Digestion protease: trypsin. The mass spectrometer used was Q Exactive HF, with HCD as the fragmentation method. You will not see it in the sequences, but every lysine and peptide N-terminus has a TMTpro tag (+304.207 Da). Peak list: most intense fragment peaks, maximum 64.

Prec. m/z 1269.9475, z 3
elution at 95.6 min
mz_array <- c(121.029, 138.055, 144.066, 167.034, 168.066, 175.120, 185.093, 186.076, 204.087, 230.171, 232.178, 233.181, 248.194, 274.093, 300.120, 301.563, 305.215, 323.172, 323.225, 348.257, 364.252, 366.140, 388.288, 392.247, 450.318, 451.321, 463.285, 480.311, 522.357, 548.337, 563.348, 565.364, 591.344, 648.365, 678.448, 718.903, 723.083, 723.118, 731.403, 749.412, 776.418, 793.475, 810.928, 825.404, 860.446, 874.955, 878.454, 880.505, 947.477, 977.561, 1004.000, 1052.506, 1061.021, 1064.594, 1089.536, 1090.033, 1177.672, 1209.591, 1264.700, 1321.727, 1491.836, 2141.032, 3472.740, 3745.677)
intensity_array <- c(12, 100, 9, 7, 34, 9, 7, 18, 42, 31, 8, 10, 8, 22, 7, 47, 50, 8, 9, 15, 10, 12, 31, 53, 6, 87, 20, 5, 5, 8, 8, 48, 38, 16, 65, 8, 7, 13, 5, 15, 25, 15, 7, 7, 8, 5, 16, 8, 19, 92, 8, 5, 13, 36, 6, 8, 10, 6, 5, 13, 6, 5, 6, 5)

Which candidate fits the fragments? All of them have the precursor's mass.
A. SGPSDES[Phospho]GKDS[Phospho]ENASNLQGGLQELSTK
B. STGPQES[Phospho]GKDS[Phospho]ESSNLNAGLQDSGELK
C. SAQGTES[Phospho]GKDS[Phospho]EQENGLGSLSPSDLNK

Best fit: C

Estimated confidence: near certain, 99%
Fragment assignments:
185.093 → internal-SP
300.120 → internal-PSD
305.215 → cleaved tag
364.252 → a1
392.247 → b1
451.321 → y1
463.285 → b2
548.337 → y2-NH3
563.348 → a3
565.364 → y2
591.344 → b3
648.365 → b4
678.448 → y3
718.903 → b9-H3PO4^2+
731.403 → b5-H2O
749.412 → b5
776.418 → b10-H3PO4^2+
793.475 → y4
825.404 → b10^2+
860.446 → b6-H2O
878.454 → b6
880.505 → y5
947.477 → b7-H3PO4
977.561 → y6
1064.594 → y7
1177.672 → y8
1264.700 → y9
1321.727 → y10
1491.836 → y12